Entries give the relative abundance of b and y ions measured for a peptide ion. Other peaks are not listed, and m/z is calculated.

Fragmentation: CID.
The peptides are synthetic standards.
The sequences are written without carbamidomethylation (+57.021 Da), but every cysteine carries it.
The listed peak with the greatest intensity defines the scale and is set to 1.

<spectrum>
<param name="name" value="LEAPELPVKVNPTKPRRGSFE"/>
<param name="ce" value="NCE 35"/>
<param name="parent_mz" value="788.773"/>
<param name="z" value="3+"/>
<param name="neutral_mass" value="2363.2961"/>
<mz>243.134 295.129 298.145 314.171 382.161 411.224 439.182 488.770 489.287 539.294 540.266 587.820 595.283 595.843 644.369 644.841 653.350 694.376 750.403 751.385 758.423 758.940 807.957 848.437 849.472 856.484 885.517 913.026 963.568 976.532 977.547 977.567 992.079 1026.073 1035.595 1061.592 1076.635 1077.580 1126.113 1174.633 1190.678 1288.676 1387.744</mz>
<rel_int>0.02 0.01 0.01 0.02 0.01 0.01 0.01 0.01 0.01 0.01 0.01 0.01 0.01 0.01 0.01 0.02 0.04 0.04 0.01 0.06 0.03 0.02 0.03 0.03 0.01 1.00 0.01 0.19 0.01 0.01 0.10 0.10 0.01 0.65 0.01 0.31 0.01 0.01 0.03 0.01 0.01 0.01 0.01</rel_int>
<annotation>"b2" "y2" "y5++" "b3" "y3" "b4" "y4" "y8++" "b9++" "y9++" "b5" "y10++" "y5" "b11++" "b12++" "y11++" "b6" "y12++" "b7" "y6" "y13++" "b14++" "y14++" "y7" "b8" "y15++" "b16++" "y16++" "b17++" "y8" "y17++" "b9" "b18++" "y18++" "b19++" "y19++" "b10" "y9" "y20++" "y10" "b11" "y11" "y12"</annotation>
</spectrum>

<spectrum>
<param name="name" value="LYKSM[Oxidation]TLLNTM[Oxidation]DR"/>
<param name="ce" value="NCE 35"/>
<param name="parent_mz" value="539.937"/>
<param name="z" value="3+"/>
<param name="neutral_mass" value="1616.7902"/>
<mz>175.119 203.128 219.094 246.644 269.618 277.155 290.146 326.640 370.686 383.182 405.250 427.228 437.181 483.770 490.247 492.282 538.229 540.792 563.765 591.315 607.281 639.317 652.272 664.833 671.329 722.347 740.365 752.860 765.356 853.449 878.440 966.533 979.488 1080.576 1181.623</mz>
<rel_int>0.02 0.01 0.01 0.01 0.03 0.11 0.06 0.11 0.06 0.23 0.09 0.39 0.12 0.61 0.02 0.01 0.01 0.01 0.02 0.09 0.04 0.05 1.00 0.01 0.36 0.07 0.15 0.17 0.63 0.27 0.02 0.09 0.01 0.02 0.01</rel_int>
<annotation>"y1" "b3++" "y3++" "b4++" "y4++" "b2" "y2" "y5++" "b6++" "y6++" "b3" "b7++" "y3" "b8++" "y8++" "b4" "y4" "b9++" "y9++" "b10++" "y10++" "b5" "y5" "b11++" "y11++" "b12++" "b6" "y12++" "y6" "b7" "y7" "b8" "y8" "b9" "b10"</annotation>
</spectrum>

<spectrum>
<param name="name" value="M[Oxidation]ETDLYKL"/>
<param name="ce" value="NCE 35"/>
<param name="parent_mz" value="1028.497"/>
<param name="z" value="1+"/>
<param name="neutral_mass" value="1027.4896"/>
<mz>378.133 423.260 493.160 536.344 606.244 651.371 752.419 769.307 881.461 897.402</mz>
<rel_int>0.07 0.19 0.44 0.30 0.48 0.14 0.47 1.00 0.03 0.20</rel_int>
<annotation>"b3" "y3" "b4" "y4" "b5" "y5" "y6" "b6" "y7" "b7"</annotation>
</spectrum>

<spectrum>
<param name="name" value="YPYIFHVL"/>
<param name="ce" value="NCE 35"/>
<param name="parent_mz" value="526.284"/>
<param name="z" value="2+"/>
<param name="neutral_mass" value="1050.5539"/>
<mz>231.170 258.152 261.123 368.229 396.226 411.203 424.187 444.753 460.737 515.298 537.271 628.382 684.339 791.445 821.398 888.498 920.466</mz>
<rel_int>0.09 0.01 0.20 0.07 0.20 0.38 0.14 0.94 1.00 0.20 0.04 0.13 0.03 0.50 0.38 0.11 0.04</rel_int>
<annotation>"y2" "y4++" "b2" "y3" "y6++" "b6++" "b3" "y7++" "b7++" "y4" "b4" "y5" "b5" "y6" "b6" "y7" "b7"</annotation>
</spectrum>

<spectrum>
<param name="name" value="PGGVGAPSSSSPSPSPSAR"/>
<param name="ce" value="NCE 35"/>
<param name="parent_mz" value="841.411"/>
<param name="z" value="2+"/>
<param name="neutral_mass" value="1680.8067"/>
<mz>246.156 311.171 333.188 368.193 430.241 439.230 486.741 517.273 530.257 536.283 614.326 622.299 623.315 657.818 686.329 701.358 710.347 735.863 764.374 792.884 797.379 798.410 884.411 885.442 972.474 981.464 1059.506 1068.496 1146.539 1165.548 1243.591 1252.580 1314.628 1349.633 1371.650 1436.665 1470.718 1507.702 1527.740 1584.761</mz>
<rel_int>0.01 0.05 0.01 0.02 0.05 0.18 0.01 0.01 0.01 0.01 0.12 0.06 0.03 0.01 0.01 0.02 0.02 0.01 0.03 0.01 0.03 0.23 0.04 0.11 0.08 0.01 0.07 0.04 0.03 0.01 1.00 0.03 0.06 0.01 0.17 0.01 0.01 0.01 0.01 0.01</rel_int>
<annotation>"y2" "b4" "y3" "b5" "y4" "b6" "y10++" "y5" "y11++" "b7" "y6" "y13++" "b8" "y14++" "y15++" "y7" "b9" "y16++" "y17++" "y18++" "b10" "y8" "b11" "y9" "y10" "b12" "y11" "b13" "y12" "b14" "y13" "b15" "y14" "b16" "y15" "b17" "y16" "b18" "y17" "y18"</annotation>
</spectrum>

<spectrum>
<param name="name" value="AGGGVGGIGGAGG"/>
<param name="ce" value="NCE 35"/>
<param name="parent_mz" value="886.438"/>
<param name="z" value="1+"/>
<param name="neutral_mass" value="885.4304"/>
<mz>261.119 318.141 342.177 399.199 431.225 456.220 488.246 545.268 569.304 626.326 644.336 683.347 701.358 754.384 758.379 811.406 815.401</mz>
<rel_int>0.01 0.03 0.03 0.02 0.09 0.05 0.17 0.66 0.51 0.16 0.11 0.19 0.15 1.00 0.38 0.33 0.05</rel_int>
<annotation>"y4" "y5" "b5" "b6" "y6" "b7" "y7" "y8" "b8" "b9" "y9" "b10" "y10" "b11" "y11" "b12" "y12"</annotation>
</spectrum>

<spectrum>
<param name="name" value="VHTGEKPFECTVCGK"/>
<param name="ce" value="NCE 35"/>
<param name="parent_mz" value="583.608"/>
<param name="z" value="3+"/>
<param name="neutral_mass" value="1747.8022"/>
<mz>198.106 204.134 232.120 237.135 338.182 362.659 364.165 375.201 395.204 427.181 448.735 463.233 513.256 524.246 549.241 564.281 593.271 613.289 643.795 652.341 677.810 693.330 706.321 724.312 749.394 756.845 773.345 801.856 825.374 853.354 896.462 1000.423 1025.505 1097.475 1185.536 1225.570 1286.583 1354.613 1385.652 1411.634</mz>
<rel_int>0.01 0.01 0.01 0.24 0.03 0.01 0.03 0.01 0.01 0.01 0.01 0.01 0.02 0.01 0.07 0.03 0.01 0.06 0.01 0.01 0.01 0.01 0.31 0.05 0.03 1.00 0.03 0.05 0.01 0.03 0.01 0.01 0.01 0.06 0.01 0.01 0.01 0.01 0.01 0.01</rel_int>
<annotation>"b4++" "y2" "y4++" "b2" "b3" "y6++" "y3" "b7++" "b4" "y7++" "b8++" "y4" "b9++" "b5" "y9++" "y5" "b10++" "y10++" "b11++" "b6" "y11++" "b12++" "y12++" "y6" "b7" "y13++" "b13++" "b14++" "y14++" "y7" "b8" "y8" "b9" "y9" "b10" "y10" "b11" "y11" "b12" "y12"</annotation>
</spectrum>